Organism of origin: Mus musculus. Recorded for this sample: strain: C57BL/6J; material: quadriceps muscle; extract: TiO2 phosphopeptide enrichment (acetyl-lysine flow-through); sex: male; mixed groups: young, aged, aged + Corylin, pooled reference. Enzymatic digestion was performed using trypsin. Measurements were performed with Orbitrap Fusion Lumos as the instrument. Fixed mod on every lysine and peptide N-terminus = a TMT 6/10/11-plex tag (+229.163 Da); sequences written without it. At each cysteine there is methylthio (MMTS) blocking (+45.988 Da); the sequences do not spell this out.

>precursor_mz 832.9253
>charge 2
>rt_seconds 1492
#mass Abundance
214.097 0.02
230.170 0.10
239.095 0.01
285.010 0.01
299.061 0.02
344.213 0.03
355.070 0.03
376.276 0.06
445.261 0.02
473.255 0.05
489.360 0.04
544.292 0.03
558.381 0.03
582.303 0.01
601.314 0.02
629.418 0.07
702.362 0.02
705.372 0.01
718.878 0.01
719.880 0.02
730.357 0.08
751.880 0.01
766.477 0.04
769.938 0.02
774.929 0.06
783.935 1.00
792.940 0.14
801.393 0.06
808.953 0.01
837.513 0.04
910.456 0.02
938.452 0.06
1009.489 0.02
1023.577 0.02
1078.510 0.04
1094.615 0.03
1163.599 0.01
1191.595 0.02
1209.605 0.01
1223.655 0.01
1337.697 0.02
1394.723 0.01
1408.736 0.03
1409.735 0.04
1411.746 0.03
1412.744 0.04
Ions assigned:
cleaved tag: 230.17
b1: 344.21
y1: 376.28
a2: 445.26
b2: 473.26
y2: 489.36
b3: 544.29
y3-H3PO4: 558.38
b4: 601.31
y4-H3PO4: 629.42
a5: 702.36
b5: 730.36
y5-H3PO4: 766.48
p-H3PO4²⁺: 783.94
b6: 801.39
y6-H3PO4: 837.51
a7: 910.46
b7: 938.45
b8: 1009.49
y8-H3PO4: 1023.58
b9-H3PO4: 1078.51
y9-H3PO4: 1094.62
b10-H3PO4: 1191.60
y10-H3PO4: 1223.66
Call: NEAGEAHAS(+79.97)IK
ID confidence: 0.99
Chemical formula: C62[13C]8H116N17[15N]2O25P; Precursor mass error: +1.4 ppm; Share of listed intensity explained: 76%; Protein: Myosin-binding protein C, slow-type (Mybpc1, A0A571BEN1); Residues: 590-600; Observed mass: 1663.836 Da